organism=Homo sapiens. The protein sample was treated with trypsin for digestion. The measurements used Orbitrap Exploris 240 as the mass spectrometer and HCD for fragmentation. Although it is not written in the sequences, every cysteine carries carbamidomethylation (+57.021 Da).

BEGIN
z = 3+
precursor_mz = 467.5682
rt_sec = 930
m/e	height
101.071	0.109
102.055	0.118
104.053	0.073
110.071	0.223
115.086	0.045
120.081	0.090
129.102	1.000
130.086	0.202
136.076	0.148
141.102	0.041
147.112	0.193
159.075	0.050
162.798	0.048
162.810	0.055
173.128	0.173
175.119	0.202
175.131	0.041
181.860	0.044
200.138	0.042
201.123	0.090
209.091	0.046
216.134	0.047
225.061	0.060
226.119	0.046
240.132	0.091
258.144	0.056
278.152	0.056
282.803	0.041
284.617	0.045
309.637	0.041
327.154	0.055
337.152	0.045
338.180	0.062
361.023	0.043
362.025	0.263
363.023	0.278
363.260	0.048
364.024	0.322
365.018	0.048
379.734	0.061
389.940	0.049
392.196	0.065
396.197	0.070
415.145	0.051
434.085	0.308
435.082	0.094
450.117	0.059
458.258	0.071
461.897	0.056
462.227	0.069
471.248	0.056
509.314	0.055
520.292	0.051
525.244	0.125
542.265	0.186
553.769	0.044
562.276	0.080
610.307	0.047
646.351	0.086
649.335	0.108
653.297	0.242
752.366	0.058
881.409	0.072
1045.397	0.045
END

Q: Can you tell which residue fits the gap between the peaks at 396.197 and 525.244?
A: The difference is 129.047, which corresponds to glutamate (E), residue mass 129.043.

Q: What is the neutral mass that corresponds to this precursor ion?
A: 1399.683 Da = 3 × (m/z − 1.00728).

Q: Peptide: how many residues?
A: 11 amino acid residues.

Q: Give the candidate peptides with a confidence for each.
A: (pyro)-QQREQVEKNMK
Match probability: 0.99

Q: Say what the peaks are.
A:
  129.102 y1-H2O
  653.297 b5
  130.086 y1-NH3
  147.112 y1
  542.265 internal QREQ
  525.244 b4
  102.055 imm(E)
  101.071 imm(Q)
  649.335 y5
  562.276 b9 2+
  104.053 imm(M)
  881.409 b7
  396.197 b3
  392.196 y3
  752.366 b6
  278.152 y2
  461.897 parent-NH3 3+
  327.154 b5 2+
  520.292 y4
  553.769 b9-NH3 2+